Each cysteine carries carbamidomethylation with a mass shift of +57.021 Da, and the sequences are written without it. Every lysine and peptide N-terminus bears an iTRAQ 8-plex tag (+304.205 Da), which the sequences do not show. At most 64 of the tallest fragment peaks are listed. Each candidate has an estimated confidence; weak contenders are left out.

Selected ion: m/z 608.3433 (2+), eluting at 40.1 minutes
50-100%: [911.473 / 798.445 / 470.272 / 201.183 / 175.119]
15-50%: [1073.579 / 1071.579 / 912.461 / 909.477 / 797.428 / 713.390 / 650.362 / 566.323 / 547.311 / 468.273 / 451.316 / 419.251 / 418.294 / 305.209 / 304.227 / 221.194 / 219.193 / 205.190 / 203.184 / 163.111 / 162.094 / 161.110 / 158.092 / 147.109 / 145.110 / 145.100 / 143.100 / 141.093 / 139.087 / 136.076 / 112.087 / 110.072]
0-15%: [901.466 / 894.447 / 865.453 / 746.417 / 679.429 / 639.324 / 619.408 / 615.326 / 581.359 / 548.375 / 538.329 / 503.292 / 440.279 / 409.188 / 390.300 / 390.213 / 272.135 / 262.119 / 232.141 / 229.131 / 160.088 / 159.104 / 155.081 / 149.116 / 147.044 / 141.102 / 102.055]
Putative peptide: NFFLTNR (0.98)
Molecular formula: C49[13C]7H86N15[15N]O14; Precursor error: +0.5 ppm; Bonds covered: 5 of 6; From protein: Calpain-2 catalytic subunit (CAPN2, P17655); Protein's organism: Homo sapiens; Precursor neutral mass: 1214.672 Da
Labelled peaks:
y(1) 175.119
y(3) 390.213
y(4) 503.292
y(5) 650.362
y(6) 797.428
b(1) 419.251
b(2) 566.323
b(3) 713.390
y(1)-17 158.092
y(2)-17 272.135
a(2) 538.329
Imm-R-17 112.087

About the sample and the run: The sample was sourced from Homo sapiens. The sample: material: uterosacral ligament connective tissue. The digesting enzyme was trypsin. The instrument used was Q Exactive.